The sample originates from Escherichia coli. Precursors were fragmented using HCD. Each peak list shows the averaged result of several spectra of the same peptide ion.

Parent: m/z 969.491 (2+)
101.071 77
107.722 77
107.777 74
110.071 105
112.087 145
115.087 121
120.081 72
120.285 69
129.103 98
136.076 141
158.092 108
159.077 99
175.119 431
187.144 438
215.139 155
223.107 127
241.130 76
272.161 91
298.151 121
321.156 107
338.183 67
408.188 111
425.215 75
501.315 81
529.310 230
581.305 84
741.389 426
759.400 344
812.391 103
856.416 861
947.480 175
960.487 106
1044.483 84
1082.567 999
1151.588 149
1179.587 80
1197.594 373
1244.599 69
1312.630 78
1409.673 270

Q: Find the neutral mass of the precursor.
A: The value is 1936.967 Da, the product of (m/z − 1.00728) and 2.

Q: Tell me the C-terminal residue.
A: Arginine (R)

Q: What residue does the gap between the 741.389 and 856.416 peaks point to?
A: A residue mass of 115.027, that of asparagine (N) with deamidation, matches the observed gap of 115.027.

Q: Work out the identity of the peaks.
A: {"175.12": "y1+", "338.18": "y2+", "425.22": "y3+", "581.31": "y5+", "1082.57": "y10+", "1197.59": "y11+", "1312.63": "y12+", "1409.67": "y13+", "215.14": "b2+", "272.16": "b3+", "529.31": "b5+", "741.39": "b7+", "856.42": "b8+", "1044.48": "b10+", "1244.60": "b12+", "158.09": "y1-NH3+", "321.16": "y2-NH3+", "408.19": "y3-NH3+", "1179.59": "y11-H2O+", "187.14": "a2+", "501.32": "a5+", "960.49": "precursor-H2O++", "159.08": "int. GT", "112.09": "Imm-R-NH3", "136.08": "Imm-Y"}

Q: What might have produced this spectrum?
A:
1. TIGTRPDN[Deamidated]GMLSLGVSYR (99%)

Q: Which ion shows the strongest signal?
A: It is y10+ at m/z 1082.567: the last 10 residues (GMLSLGVSYR), charge 1+.

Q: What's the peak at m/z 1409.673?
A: The peak at m/z 1409.673 is assigned to y13+, which represents the last 13 residues (PDNGMLSLGVSYR), charge 1+.

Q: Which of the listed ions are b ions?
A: b2, b3, b5, b7, b8, b10 and b12.

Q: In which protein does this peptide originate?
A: Outer membrane protein A (ompA, P0A910), residues 173 to 190.